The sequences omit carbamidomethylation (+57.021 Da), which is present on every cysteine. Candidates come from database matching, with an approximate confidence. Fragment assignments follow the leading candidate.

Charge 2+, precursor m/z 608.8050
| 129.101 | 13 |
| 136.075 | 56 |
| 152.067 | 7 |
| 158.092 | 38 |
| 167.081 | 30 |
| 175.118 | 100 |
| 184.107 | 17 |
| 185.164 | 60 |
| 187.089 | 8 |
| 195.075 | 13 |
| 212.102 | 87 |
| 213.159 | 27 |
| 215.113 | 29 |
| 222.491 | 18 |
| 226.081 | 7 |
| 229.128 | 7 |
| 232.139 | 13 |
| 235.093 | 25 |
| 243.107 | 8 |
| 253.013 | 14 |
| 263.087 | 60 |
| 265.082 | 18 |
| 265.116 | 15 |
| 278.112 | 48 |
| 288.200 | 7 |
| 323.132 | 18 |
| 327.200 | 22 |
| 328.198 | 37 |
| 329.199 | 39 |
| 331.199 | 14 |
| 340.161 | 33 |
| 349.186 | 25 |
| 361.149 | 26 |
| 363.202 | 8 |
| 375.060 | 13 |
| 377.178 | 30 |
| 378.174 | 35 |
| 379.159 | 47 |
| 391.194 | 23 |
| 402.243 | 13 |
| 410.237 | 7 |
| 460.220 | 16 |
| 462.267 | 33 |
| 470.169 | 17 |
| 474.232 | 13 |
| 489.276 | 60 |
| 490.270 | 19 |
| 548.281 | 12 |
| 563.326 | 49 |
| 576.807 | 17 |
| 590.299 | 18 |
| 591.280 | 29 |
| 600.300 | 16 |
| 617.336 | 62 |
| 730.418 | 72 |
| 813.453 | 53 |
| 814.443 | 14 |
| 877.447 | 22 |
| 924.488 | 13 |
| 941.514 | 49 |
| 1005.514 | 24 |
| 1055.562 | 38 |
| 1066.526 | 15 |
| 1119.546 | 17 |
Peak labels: y1 +R = 175.118 | y2 +L = 288.200 | y3 +N = 402.243 | y4 +S = 489.276 | y5 +Q = 617.336 | y6 +L = 730.418 | y7 +M[+15.9949] = 877.447 | y8 +Q = 1005.514 | y9 +N = 1119.546 | b2 +PN = 212.102 | b3 +Q = 340.161 | y1-NH3 = 158.092 | y7-CH4SO = 813.453 | y8-CH4SO = 941.514 | y9-CH4SO = 1055.562 | b2-NH3 = 195.075 | b3-NH3 = 323.132 | b4-NH3 = 470.169 | a2 = 184.107 | precursor-CH4SO^2+ = 576.807 | precursor-NH3^2+ = 600.300
Putative IDs: {"PNQM[+15.9949]LQSNLR": "99%"}
Mods: oxidation on M4
Precursor error: -6.2 ppm
Share of listed intensity explained: 43%
Bond coverage: 9 of 9
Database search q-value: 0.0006
Protein match: PNMA family member 6E (Pnma6e, A0A140LIU8)
Species: Mus musculus
Precursor neutral mass: 1215.595 Da
Residues the ladder does not order: none

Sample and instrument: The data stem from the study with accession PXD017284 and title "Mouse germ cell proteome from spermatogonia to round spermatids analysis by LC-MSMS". Organism(s): Mus musculus. Recorded for this sample: material: male germ cells; fraction: fraction 4. Digest: trypsin. Instrument and fragmentation method: Q Exactive HF, HCD.